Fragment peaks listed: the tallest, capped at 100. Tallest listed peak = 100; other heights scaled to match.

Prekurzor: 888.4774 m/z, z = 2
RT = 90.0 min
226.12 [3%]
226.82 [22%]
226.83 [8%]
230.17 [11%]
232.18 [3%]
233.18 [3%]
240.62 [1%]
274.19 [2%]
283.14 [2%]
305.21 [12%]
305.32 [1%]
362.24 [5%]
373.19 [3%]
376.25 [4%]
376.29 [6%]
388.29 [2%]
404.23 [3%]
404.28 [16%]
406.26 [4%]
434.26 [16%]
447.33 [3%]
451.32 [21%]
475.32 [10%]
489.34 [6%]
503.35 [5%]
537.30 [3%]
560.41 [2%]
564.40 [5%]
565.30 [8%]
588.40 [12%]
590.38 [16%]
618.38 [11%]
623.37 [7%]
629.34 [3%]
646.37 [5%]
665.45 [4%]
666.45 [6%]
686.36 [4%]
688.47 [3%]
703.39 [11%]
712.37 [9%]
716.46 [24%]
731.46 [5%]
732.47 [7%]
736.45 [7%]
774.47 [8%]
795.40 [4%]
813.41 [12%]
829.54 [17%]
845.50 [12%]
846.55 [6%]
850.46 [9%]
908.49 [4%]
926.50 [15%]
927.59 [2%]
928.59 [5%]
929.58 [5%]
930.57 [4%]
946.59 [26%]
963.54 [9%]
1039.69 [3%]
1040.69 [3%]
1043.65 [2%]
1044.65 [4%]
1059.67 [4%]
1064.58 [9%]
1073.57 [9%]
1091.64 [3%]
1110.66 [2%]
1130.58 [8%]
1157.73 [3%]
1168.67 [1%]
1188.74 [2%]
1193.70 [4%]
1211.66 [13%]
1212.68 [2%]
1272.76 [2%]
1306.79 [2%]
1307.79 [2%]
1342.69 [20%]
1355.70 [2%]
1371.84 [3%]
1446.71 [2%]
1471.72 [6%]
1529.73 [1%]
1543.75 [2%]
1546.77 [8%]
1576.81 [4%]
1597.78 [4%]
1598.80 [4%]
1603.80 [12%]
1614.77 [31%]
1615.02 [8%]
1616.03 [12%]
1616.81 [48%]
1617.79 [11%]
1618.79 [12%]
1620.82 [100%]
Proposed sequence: (+304.21)-EMFTLFGPQFVR [almost certain, 99%]
Elemental formula: C78[13C]7H127N17[15N]2O20S
Calculated mass: 1774.9401 Da
Precursor error: +0.1 ppm
Explained intensity: 24%
Precursor neutral mass: 1774.940 Da
Order not shown by the fragments: P8-Q9, V11-R12
Peak labels: y11 (1342.69), b1 (434.26), b5 (926.50), y10 (1211.66), tag ion (305.21), b4 (813.41), y6 (703.39), b3 (712.37), b6 (1073.57), y8 (963.54), y7 (850.46), y9 (1064.58), b7 (1130.58), b2 (565.30), y5 (646.37), y6-NH3 (686.36), b4-H2O (795.40), b5-H2O (908.49), a1 (406.26), y3-NH3 (404.23), int(PQF) (373.19), y5-NH3 (629.34), a2 (537.30), int(GPQ) (283.14), y2 (274.19), b9 (1355.70)

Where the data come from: Protein digestion was performed with trypsin. Instrument: Orbitrap Fusion Lumos.